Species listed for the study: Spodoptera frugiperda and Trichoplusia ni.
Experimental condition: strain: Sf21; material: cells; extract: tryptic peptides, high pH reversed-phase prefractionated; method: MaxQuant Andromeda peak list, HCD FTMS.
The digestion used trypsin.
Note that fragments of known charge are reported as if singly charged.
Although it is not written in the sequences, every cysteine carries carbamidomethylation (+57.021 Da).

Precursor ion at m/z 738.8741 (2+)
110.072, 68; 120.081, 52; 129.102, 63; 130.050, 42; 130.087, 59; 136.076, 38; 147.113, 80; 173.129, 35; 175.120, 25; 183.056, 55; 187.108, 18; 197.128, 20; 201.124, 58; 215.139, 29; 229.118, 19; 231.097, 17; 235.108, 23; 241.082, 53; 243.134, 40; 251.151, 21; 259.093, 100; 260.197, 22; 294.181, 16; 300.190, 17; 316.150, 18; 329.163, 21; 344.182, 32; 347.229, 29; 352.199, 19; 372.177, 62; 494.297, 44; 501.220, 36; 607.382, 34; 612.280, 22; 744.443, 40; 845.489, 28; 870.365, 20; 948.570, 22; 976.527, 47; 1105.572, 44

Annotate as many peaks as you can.
147.113 [y1 +K] | 260.197 [y2 +L] | 347.229 [y3 +S] | 494.297 [y4 +F] | 607.382 [y5 +L] | 744.443 [y6 +H] | 845.489 [y7 +T] | 976.527 [y8 +M] | 1105.572 [y9 +E] | 130.050 [b1 +[Formyl]-T] | 259.093 [b2 +E] | 372.177 [b3 +L] | 501.220 [b4 +E] | 870.365 [b7 +MTH] | 129.102 [y1-H2O] | 130.087 [y1-NH3] | 241.082 [b2-H2O] | 231.097 [a2] | 344.182 [a3] | 173.129 [internal SL-CO] | 201.124 [internal SL] | 215.139 [internal EL-CO] | 235.108 [internal FS] | 243.134 [internal EL] | 251.151 [internal HL] | 352.199 [internal THL] | 110.072 [imm(H)] | 120.081 [imm(F)]

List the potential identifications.
[Formyl]-TELEMTHLFSLK, high

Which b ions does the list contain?
b1, b2, b3, b4 and b7.